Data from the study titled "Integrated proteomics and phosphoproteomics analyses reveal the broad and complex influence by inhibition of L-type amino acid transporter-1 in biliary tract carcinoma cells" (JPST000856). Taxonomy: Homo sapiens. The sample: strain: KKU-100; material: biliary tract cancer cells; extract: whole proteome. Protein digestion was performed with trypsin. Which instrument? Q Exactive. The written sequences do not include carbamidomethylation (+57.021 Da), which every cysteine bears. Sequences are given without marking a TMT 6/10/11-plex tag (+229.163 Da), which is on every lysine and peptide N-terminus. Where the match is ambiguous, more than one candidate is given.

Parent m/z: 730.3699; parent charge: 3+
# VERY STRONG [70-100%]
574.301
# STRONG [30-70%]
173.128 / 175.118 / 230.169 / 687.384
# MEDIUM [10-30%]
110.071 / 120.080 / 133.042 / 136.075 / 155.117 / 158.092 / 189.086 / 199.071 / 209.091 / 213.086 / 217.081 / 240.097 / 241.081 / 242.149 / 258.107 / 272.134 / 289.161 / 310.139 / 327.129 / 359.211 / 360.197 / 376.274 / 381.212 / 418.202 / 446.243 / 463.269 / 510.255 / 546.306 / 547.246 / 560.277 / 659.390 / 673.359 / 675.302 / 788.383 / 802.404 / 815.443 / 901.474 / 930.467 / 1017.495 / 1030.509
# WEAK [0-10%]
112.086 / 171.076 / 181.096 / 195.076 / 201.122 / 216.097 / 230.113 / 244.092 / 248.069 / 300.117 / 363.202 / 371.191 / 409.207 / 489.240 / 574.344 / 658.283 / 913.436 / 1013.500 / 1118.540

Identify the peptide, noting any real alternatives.
ESQLQDTQELLQEENR (very high, 99%)

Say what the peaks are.
574.301: b3, 175.118: y1, 687.384: b4, 230.169: tag ion, 930.467: b6, 675.302: y5, 788.383: y6, 359.211: b1, 546.306: a3, 901.474: y7, 815.443: b5, 446.243: b2, 289.161: y2, 158.092: y1-NH3, 258.107: QE internal, 1030.509: y8, 659.390: a4, 189.086: DT-CO internal, 272.134: y2-NH3, 418.202: y3, 240.097: QE-H2O internal, 242.149: QL internal, 547.246: y4, 217.081: DT internal, 199.071: DT-H2O internal, 230.113: TQ internal, 244.092: QD internal, 658.283: y5-NH3, 216.097: SQ internal, 371.191: QEL internal, 913.436: b6-NH3, 1013.500: b7-H2O, 112.086: imm(R-NH3)

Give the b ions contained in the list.
b1, b2, b3, b4, b5 and b6.

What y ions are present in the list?
y1, y2, y3, y4, y5, y6, y7 and y8.